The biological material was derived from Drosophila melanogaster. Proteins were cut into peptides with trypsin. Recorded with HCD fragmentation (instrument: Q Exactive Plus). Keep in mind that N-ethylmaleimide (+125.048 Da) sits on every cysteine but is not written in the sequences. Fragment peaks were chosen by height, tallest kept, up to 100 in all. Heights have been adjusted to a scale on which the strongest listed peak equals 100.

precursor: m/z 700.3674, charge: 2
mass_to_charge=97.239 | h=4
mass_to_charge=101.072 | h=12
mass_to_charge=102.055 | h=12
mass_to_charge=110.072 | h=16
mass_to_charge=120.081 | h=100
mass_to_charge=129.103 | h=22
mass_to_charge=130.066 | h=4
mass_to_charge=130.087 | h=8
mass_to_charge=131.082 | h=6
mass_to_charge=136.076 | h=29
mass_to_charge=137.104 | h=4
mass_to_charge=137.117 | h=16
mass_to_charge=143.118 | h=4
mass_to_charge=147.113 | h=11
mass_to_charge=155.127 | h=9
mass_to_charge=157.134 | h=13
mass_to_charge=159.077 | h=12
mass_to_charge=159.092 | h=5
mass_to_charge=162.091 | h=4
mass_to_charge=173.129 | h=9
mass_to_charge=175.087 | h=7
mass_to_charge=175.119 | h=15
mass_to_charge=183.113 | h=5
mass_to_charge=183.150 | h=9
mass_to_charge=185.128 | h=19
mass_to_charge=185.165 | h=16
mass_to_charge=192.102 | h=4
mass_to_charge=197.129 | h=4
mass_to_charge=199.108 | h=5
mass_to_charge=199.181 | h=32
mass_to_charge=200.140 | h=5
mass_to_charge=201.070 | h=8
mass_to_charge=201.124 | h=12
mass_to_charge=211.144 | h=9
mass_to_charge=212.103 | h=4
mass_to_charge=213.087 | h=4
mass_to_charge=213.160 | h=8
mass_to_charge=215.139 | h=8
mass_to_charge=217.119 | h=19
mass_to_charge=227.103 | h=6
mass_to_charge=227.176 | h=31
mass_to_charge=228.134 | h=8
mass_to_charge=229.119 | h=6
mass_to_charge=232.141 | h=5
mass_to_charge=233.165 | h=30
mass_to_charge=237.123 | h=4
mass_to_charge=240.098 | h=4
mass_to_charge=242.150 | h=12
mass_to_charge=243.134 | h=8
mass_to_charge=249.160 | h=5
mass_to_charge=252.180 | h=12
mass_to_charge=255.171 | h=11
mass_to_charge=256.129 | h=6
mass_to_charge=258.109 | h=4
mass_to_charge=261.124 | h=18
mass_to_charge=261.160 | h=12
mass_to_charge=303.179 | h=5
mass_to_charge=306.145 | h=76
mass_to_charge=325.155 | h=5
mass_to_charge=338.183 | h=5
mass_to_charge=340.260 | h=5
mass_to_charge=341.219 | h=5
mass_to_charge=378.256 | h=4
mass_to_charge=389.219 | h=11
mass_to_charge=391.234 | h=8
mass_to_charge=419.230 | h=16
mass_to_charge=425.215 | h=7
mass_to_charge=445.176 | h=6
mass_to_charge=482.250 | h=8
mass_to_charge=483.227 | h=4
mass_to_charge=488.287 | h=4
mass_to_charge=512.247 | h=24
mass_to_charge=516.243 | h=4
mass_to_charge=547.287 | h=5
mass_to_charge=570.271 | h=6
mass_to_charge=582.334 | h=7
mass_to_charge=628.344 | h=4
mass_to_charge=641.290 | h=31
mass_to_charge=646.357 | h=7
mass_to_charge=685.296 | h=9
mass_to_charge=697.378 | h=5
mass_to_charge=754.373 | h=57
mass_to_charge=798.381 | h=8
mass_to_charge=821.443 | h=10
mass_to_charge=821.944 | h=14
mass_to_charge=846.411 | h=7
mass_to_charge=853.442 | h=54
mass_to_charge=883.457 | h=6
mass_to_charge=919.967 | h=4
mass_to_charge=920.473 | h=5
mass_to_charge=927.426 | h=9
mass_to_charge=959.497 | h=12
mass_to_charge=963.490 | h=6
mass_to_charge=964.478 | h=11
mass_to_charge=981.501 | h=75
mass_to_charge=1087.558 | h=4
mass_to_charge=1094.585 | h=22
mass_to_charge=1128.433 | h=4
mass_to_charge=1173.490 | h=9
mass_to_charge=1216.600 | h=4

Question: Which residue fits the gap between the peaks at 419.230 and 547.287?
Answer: Measured gap 128.057 versus residue mass 128.059: a match to glutamine (Q).

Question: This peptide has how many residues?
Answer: It has 12 residues.

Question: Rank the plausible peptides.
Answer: SAFIQVLESSYR
Estimated probability: 0.99
Also possible: none in contention

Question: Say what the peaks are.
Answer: 120.081: F immonium, 306.145: b3, 981.501: y8, 754.373: y6, 853.442: y7, 641.290: y5, 233.165: int FI-CO, 136.076: Y immonium, 512.247: y4, 1094.585: y9, 419.230: b4, 185.165: int VL-CO, 175.119: y1, 261.160: int FI, 242.150: int IQ, 159.077: b2, 102.055: E immonium, 101.072: Q immonium, 964.478: y8-NH3, 389.219: int FIQ, 213.160: int VL, 228.134: int QV, 391.234: a4, 243.134: int LE, 482.250: y8-H2O 2+, 215.139: int LE-CO, 425.215: y3, 646.357: b6, 963.490: y8-H2O, 131.082: a2, 338.183: y2, 547.287: b5, 200.140: int QV-CO, 341.219: int IQV, 628.344: b6-H2O, 488.287: int FIQV

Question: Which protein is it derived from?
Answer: Electrogenic aspartate/glutamate antiporter Aralar, mitochondrial (Aralar, Q9VA73), residues 334 to 345; the same sequence is also encoded elsewhere (other genes: 1).

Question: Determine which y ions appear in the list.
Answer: y1, y2, y3, y4, y5, y6, y7, y8 and y9.